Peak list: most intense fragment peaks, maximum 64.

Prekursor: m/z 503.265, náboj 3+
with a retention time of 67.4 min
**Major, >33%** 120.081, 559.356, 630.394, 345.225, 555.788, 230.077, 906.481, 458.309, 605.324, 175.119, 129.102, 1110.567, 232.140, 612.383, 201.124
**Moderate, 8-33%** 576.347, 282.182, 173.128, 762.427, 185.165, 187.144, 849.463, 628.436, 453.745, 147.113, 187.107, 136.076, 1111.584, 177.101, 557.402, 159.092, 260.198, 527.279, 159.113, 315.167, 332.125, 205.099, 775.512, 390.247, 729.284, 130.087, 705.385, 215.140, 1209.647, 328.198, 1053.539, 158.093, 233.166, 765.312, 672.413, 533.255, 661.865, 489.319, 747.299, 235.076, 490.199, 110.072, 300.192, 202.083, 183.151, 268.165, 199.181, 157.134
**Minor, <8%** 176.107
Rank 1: GGDIM[Oxidation]SSTIATLLGR (99%)
Modified residues: oxidation on M5; Molecular formula: C62H110N18O23S; Calculated mass: 1506.7712 Da; Matched intensity: 32%; Observed mass: 1506.773 Da
What each peak is: 158.09 -> y_1-NH3, 175.12 -> y_1, 202.08 -> a_3, 230.08 -> b_3, 232.14 -> y_2, 328.20 -> y_3-NH3, 345.23 -> y_3, 458.31 -> y_4, 490.20 -> b_5, 559.36 -> y_5, 612.38 -> y_6-H2O, 630.39 -> y_6, 747.30 -> b_8-H2O, 765.31 -> b_8
Likely co-fragmented peptide: VSLVGFGSWSVSKR, 3+, precursor 503.62. Ions: 187.11 -> b_2, 300.19 -> b_3, 390.25 -> y_3, 489.32 -> y_4, 576.35 -> y_5, 762.43 -> y_6, 849.46 -> y_7, 906.48 -> y_8, 1110.57 -> y_10

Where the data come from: Origin (species): Maribacter sp. MAR_2009_72. Digestion protease: trypsin. The measurements used Q Exactive HF as the mass spectrometer and HCD for fragmentation.